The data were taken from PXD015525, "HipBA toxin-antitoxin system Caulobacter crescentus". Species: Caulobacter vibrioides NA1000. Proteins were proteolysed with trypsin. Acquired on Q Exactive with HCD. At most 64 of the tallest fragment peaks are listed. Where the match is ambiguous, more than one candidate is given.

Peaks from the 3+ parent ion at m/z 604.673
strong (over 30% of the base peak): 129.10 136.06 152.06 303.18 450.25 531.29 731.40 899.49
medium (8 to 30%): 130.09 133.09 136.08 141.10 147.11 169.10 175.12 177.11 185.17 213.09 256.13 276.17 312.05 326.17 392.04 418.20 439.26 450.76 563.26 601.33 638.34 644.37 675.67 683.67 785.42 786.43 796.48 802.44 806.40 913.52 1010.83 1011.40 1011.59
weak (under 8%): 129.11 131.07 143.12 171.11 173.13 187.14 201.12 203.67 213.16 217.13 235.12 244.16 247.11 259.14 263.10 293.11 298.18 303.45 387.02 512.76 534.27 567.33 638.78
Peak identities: {"141.10": "internal-AP-CO", "169.10": "internal-AP", "173.13": "internal-SL-CO", "175.12": "y1", "201.12": "internal-SL", "213.09": "internal-PD", "256.13": "internal-PAS", "259.14": "b2-NH3", "276.17": "b2", "303.18": "y2", "326.17": "internal-PDI", "418.20": "y3", "439.26": "internal-PDIL", "450.25": "y8^2", "531.29": "y4", "601.33": "b5", "638.34": "internal-PDILQA", "644.37": "y5", "731.40": "y6", "785.42": "y7-NH3", "802.44": "y7", "899.49": "y8", "913.52": "b8"}
Best hit: FKPDILQAPASLLDQR (99%)
Mods: none; Calculated mass: 1810.9941 Da; Bonds covered: 10 of 15; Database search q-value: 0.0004; Observed mass: 1810.997 Da; Residues the ladder does not order: F1-K2, P3-I5, L6-A8